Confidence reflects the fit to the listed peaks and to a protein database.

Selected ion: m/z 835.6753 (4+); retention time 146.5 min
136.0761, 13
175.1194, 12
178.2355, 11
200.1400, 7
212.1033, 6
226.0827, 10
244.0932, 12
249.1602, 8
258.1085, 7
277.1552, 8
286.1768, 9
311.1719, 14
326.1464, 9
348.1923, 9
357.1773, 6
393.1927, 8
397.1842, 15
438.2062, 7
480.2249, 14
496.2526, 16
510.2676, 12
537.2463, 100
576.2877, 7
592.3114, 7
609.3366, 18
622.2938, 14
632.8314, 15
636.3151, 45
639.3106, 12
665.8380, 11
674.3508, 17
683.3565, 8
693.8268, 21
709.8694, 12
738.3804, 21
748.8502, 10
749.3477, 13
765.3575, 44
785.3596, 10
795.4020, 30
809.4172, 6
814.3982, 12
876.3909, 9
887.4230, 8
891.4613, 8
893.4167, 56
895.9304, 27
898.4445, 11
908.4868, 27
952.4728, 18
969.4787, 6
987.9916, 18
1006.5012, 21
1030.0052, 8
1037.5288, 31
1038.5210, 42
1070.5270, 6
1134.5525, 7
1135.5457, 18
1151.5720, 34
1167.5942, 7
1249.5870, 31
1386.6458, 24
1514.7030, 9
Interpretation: VPNNALEGLENLTALYLQHNEIQEVGSSMR (confidence 75%); else PVNNALEGLENLTALYLQHNEIQEVGSSMR (confidence 25%)
Precursor neutral mass: 3338.672 Da
Peak annotations for the leading candidate: immonium Y 136.0761 | y1 175.1194 | internal PN 212.1033 | internal EN-H2O 226.0827 | internal EN 244.0932 | internal LY-CO 249.1602 | internal QE 258.1085 | internal LY 277.1552 | internal LTA 286.1768 | b3 311.1719 | internal PNN 326.1464 | internal ALY 348.1923 | internal LEN 357.1773 | y3 393.1927 | internal PNNA 397.1842 | y8-H2O^2+ 438.2062 | y4 480.2249 | b5 496.2526 | internal PNNAL 510.2676 | y5 537.2463 | b6-NH3 592.3114 | b6 609.3366 | y6 636.3151 | internal PNNALE 639.3106 | y12^2+ 693.8268 | b7 738.3804 | y13-H2O^2+ 748.8502 | y13-NH3^2+ 749.3477 | y7 765.3575 | b8 795.4020 | y14^2+ 814.3982 | y8-NH3 876.3909 | y15-NH3^2+ 887.4230 | b9-NH3 891.4613 | y8 893.4167 | y15^2+ 895.9304 | b9 908.4868 | y16^2+ 952.4728 | y17^2+ 987.9916 | y9 1006.5012 | y18-NH3^2+ 1030.0052 | b10 1037.5288 | y18^2+ 1038.5210 | b11-NH3 1134.5525 | y10 1135.5457 | b11 1151.5720 | b21^2+ 1167.5942 | y11 1249.5870 | y12 1386.6458 | y13 1514.7030

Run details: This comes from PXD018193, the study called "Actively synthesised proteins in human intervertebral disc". The material is from Homo sapiens. Conditions of this sample: material: annulus fibrosus; clinical group: adolescent idiopathic scoliosis (young, non-degenerated); treatment: ex vivo explant culture with heavy arginine and lysine in hypoxia (1% oxygen); time: 7 days; medium: arginine- and lysine-free alpha-MEM with 10% dialysed FBS, Arg6 and Lys4. Digestion protease: trypsin. Instrument = Orbitrap Fusion Lumos; fragmentation = HCD.